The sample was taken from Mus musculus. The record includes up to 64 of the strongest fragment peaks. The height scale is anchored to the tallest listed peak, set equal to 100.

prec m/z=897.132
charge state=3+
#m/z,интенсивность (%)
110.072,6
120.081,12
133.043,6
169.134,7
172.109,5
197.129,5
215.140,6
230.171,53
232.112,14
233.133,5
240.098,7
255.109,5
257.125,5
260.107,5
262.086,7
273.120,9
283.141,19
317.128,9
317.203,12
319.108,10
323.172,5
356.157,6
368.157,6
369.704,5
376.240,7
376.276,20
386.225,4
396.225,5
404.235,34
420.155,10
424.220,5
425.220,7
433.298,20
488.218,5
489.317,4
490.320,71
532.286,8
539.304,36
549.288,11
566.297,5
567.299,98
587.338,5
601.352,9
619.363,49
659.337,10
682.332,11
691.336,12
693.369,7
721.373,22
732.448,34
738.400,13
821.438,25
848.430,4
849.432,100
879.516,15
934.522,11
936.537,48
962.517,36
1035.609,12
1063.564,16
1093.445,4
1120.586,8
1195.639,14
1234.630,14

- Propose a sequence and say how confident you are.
  (+229.16)-SSYPGQITGNM(+15.99)IC(+57.02)VGFLEGGK(+229.16), probability 99%

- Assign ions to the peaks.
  {"b6": 849.432, "b3": 567.299, "y3": 490.320, "whole tag": 230.171, "y4": 619.363, "y7": 936.537, "a3": 539.304, "b7": 962.517, "b2": 404.235, "y5": 732.448, "a6": 821.438, "b5": 721.373, "y2": 433.298, "y1": 376.276, "int PGQ": 283.141, "b8": 1063.564, "y6": 879.516, "int C(+57.02)V-CO": 232.112, "y9": 1195.639, "b10": 1234.630, "y8": 1035.609, "F immonium": 120.081, "b1": 317.203, "b3-H2O": 549.288, "a7": 934.522, "int TGNM(+15.99)": 420.155, "int GNM(+15.99)": 319.108, "int C(+57.02)VG": 317.128, "int TGN": 273.120, "y4-H2O": 601.352, "b9": 1120.586, "int NM(+15.99)": 262.086, "a5": 693.369, "a2": 376.240, "C(cam) immonium": 133.043, "int IT": 215.140, "int C(+57.02)V": 260.107, "int IT-H2O": 197.129, "int PGQI": 396.225, "int TGN-H2O": 255.109, "b2-H2O": 386.225}

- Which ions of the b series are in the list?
  b1, b2, b3, b5, b6, b7, b8, b9 and b10.

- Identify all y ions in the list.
  y1, y2, y3, y4, y5, y6, y7, y8 and y9.

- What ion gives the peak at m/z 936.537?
  The ion observed at m/z 936.537 is y7. It represents the last 7 residues (GFLEGGK), charge 1+.